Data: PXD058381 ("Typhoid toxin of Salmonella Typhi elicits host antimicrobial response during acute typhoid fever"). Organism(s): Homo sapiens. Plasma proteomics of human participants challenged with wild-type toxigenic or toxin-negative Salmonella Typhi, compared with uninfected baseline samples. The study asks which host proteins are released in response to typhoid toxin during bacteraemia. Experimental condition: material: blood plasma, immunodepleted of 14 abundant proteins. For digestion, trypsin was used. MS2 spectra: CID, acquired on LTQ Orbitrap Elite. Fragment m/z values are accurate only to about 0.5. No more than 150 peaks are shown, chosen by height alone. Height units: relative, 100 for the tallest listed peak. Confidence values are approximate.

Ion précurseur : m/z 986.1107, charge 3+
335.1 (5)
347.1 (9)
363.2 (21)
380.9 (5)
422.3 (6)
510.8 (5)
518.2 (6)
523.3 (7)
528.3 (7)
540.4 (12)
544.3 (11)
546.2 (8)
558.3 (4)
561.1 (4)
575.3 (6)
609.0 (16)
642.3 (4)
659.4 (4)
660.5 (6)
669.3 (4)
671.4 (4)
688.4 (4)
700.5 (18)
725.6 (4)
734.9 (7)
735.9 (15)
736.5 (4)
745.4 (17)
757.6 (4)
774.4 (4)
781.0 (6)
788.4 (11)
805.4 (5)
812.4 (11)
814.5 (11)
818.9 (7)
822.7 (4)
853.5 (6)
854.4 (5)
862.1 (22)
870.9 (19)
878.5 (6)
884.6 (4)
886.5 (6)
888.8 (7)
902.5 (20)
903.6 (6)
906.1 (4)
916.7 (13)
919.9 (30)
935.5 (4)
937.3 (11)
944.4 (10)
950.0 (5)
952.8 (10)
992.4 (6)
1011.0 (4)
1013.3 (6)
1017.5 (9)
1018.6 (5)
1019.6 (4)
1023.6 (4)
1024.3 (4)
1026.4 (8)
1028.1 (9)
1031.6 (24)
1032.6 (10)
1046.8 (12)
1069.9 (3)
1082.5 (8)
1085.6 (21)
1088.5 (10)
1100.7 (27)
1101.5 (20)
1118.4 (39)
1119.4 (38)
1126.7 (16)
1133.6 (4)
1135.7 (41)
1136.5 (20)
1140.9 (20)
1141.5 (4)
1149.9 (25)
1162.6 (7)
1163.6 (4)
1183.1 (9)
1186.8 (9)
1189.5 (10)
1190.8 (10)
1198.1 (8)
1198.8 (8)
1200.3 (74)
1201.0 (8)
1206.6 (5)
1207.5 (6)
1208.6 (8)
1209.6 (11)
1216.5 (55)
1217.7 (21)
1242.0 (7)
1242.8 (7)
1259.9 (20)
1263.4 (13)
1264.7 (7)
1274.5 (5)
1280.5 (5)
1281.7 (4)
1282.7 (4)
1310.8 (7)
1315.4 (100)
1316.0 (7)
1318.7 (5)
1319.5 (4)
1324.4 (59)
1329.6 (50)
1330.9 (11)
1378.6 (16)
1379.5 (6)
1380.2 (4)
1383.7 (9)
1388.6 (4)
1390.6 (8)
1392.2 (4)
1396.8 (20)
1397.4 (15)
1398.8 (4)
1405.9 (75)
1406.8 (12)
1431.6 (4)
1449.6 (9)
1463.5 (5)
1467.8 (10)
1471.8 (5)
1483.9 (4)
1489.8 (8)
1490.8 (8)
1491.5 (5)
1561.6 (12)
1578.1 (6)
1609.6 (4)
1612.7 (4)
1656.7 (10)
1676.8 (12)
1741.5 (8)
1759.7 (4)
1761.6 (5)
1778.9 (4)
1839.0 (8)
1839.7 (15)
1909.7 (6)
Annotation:
540.4 → y4
788.4 → y6 +TF
1031.6 → y8 +EN
1118.4 → y9 +S
1467.8 → y12 +ADY
814.5 → y13(2+) +C(cam)
870.9 → y14(2+) +L
935.5 → y15(2+) +E
1149.9 → y19(2+)
546.2 → b5
659.4 → b6 +I
774.4 → b7 +D
544.3 → b10(2+) +KGQ
1216.5 → b11 +E
609.0 → b11(2+)
1329.6 → b12 +L
1489.8 → b13 +C(cam)
745.4 → b13(2+)
781.0 → b14(2+) +A
1839.0 → b16 +DY
919.9 → b16(2+)
1135.7 → b20(2+)
1259.9 → b22(2+) +FT
1324.4 → b23(2+) +E
1405.9 → b24(2+) +Y
422.3 → y3-17
669.3 → y5-18
1378.6 → y11-18
862.1 → y14-18(2+)
528.3 → b5-18
1126.7 → b20-18(2+)
1200.3 → b21-18(2+)
1315.4 → b23-18(2+)
902.5 → y7 or b8
1028.1 → y17(2+) or b18(2+)
1396.8 → y11 or b24-18(2+)
1032.6 → y8 isotope
1217.7 → b11 isotope
1379.5 → y11-18 isotope
1490.8 → b13 isotope
Candidates:
- E(-h2o)LSSFIDKGQELC(cam)ADYSENTFTEYK [25%]
- ELSSFID(-h2o)KGQELC(cam)ADYSENTFTEYK [25%]
- ELSS(-h2o)FIDKGQELC(cam)ADYSENTFTEYK [15%]
- ELS(-h2o)SFIDKGQELC(cam)ADYSENTFTEYK [15%]
- another sequence or form [20%]